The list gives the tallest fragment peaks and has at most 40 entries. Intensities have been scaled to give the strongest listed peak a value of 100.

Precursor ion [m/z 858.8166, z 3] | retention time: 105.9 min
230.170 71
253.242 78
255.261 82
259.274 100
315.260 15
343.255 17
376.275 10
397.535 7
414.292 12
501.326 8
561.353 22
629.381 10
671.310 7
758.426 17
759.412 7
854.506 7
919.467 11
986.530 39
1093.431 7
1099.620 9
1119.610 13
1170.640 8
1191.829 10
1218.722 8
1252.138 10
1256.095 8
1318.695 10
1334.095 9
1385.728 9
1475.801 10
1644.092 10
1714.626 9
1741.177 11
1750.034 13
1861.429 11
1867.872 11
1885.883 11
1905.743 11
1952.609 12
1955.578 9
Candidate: (tmt)-LASQEVELAQK(tmt)NEDANK(tmt) (confidence 99%)
PTMs: a TMT 6/10/11-plex tag on the N-terminus, a TMT 6/10/11-plex tag on K11 and a TMT 6/10/11-plex tag on K17 | Precursor mass error: +0.4 ppm | Explained intensity: 35% | Cleavages seen: 11 of 16 | Measured neutral mass: 2573.428 Da
Marked peaks: 230.17 (intact tag) | 315.26 (a1) | 343.26 (b1) | 376.28 (y1) | 414.29 (b2) | 501.33 (b3) | 561.35 (y3) | 629.38 (b4) | 758.43 (b5) | 919.47 (y6) | 986.53 (b7) | 1099.62 (b8) | 1170.64 (b9) | 1475.80 (y9)

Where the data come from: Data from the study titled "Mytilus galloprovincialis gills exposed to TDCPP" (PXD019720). The sample analysed here came from Mytilus galloprovincialis. Mediterranean mussels were exposed for 7 and 28 days to seawater (control), an acetone solvent control, or 10 µg/L of the flame retardant TDCPP, and their gill proteomes were compared. Gill protein pools from the six treatments were labelled with TMT 6-plex, with one pool per treatment in each of three multiplexed experiments. Each experiment was split into eight high-pH reversed-phase fractions. Peptides were generated by digestion with trypsin. The mass spectrometer used for acquisition was LTQ Orbitrap Elite.